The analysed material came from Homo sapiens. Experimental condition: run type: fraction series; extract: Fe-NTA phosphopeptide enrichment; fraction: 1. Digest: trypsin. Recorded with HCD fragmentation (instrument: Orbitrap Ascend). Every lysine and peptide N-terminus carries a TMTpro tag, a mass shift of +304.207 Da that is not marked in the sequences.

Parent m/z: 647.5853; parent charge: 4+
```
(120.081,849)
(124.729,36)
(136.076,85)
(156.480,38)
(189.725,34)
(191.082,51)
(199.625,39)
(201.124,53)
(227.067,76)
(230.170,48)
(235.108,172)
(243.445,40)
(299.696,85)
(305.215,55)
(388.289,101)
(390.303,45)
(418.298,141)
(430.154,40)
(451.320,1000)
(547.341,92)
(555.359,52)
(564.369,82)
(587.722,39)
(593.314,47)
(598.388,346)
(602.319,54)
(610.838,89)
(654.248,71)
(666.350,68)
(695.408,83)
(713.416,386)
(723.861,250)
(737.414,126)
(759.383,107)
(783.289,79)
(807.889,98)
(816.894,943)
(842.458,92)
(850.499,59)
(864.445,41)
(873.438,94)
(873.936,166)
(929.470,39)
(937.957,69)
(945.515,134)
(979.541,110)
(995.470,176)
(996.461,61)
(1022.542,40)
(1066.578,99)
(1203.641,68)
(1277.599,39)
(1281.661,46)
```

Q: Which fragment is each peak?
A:
y1 +K 451.320
y2 +F 598.388
y2 2+ 299.696
y3 +D 713.416
y4 +E 842.458
b1 +I 418.298
b2 +E 547.341
b3 +W[Trp->Kynurenin] 737.414
b4 +L 850.499
b5 +E 979.541
b6 +S 1066.578
b7 +H 1203.641
b7 2+ 602.319
b8 2+ +Q 666.350
b9 2+ +D 723.861
b10 2+ +A 759.383
b11 2+ +D 816.894
b12 2+ +I 873.438
b13 2+ +E 937.957
b14 2+ +D 995.470
y3-H2O 695.408
b7-H2O 2+ 593.314
b11-H2O 2+ 807.889
a1 390.303
int(QDAD) 430.154
immonium F 120.081
whole tag 305.215
b12 2+ M+1 873.936

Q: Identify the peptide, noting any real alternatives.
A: IEW[Trp->Kynurenin]LESHQDADIEDFK, probability 90%

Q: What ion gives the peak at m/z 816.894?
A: For m/z 816.894, the assignment is b11 2+: the first 11 residues (IEWLESHQDAD), charge 2+.

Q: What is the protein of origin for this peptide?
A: Endoplasmic reticulum chaperone BiP (HSPA5, P11021), residues 602 to 617.

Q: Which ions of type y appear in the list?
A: y1, y2, y3 and y4.

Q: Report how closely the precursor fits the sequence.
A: A theoretical m/z of 647.5847 puts the error at +0.8 ppm.